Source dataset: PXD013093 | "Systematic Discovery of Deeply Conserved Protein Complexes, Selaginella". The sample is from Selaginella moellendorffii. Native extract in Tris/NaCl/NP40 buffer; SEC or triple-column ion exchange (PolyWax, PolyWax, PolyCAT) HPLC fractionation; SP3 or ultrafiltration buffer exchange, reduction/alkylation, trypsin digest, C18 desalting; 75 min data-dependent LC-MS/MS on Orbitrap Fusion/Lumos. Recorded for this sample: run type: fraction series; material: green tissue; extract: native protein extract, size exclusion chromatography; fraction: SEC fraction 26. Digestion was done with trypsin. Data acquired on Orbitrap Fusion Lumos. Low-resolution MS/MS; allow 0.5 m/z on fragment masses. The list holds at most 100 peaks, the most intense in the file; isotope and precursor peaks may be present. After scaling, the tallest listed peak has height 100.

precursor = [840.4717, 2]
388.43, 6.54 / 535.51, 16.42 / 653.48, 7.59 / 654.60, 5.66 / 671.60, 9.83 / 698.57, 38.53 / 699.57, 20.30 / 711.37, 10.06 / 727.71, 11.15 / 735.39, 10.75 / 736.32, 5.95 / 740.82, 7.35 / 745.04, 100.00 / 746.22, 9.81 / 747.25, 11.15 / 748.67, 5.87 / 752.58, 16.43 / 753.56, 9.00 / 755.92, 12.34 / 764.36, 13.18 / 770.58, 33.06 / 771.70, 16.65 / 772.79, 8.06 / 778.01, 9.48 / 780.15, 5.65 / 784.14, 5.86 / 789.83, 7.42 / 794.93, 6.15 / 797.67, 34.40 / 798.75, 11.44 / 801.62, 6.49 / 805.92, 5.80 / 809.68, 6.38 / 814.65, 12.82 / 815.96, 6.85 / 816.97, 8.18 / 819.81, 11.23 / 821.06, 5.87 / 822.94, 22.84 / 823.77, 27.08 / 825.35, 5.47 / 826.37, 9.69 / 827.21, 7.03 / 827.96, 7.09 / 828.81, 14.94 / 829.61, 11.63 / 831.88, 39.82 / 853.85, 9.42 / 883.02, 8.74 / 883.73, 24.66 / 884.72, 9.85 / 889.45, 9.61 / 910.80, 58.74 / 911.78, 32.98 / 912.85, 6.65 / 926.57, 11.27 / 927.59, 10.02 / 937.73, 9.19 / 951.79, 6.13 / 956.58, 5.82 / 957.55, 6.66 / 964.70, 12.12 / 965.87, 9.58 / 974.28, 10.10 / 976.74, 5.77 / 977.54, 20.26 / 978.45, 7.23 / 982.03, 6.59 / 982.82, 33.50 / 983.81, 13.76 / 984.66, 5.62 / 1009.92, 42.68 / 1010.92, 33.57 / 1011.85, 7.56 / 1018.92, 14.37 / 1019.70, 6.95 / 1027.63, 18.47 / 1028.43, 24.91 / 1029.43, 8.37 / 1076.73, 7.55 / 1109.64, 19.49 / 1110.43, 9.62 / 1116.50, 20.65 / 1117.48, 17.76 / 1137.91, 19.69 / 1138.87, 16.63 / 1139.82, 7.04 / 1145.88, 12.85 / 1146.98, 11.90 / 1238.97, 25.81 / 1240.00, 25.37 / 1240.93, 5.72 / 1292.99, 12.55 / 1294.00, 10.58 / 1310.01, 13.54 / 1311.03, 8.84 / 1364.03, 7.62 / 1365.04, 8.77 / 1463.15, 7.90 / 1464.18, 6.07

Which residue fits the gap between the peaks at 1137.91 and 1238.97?
Gap of 101.06 observed, consistent with residue mass 101.05 for threonine (T).

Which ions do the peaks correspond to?
mz,ion
388.43,y4
535.51,y5
653.48,b7-H2O
671.60,b7
698.57,y6
699.57,y6 isotope
752.58,b8-H2O
755.92,y14^2+
770.58,b8
771.70,b8 isotope
797.67,y7
798.75,y7 isotope
831.88,parent-H2O^2+
883.73,b9
884.72,b9 isotope
910.80,y8
911.78,y8 isotope
964.70,b10-H2O
982.82,b10
983.81,b10 isotope
1009.92,y9
1010.92,y9 isotope
1137.91,y10
1138.87,y10 isotope
1145.88,b11
1238.97,y11
1240.00,y11 isotope
1292.99,b12 or y12-NH3
1310.01,y12
1311.03,y12 isotope
1364.03,b13
1463.15,b14
1464.18,b14 isotope

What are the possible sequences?
* GLAEATQVLVYFAVAK	confident, 99%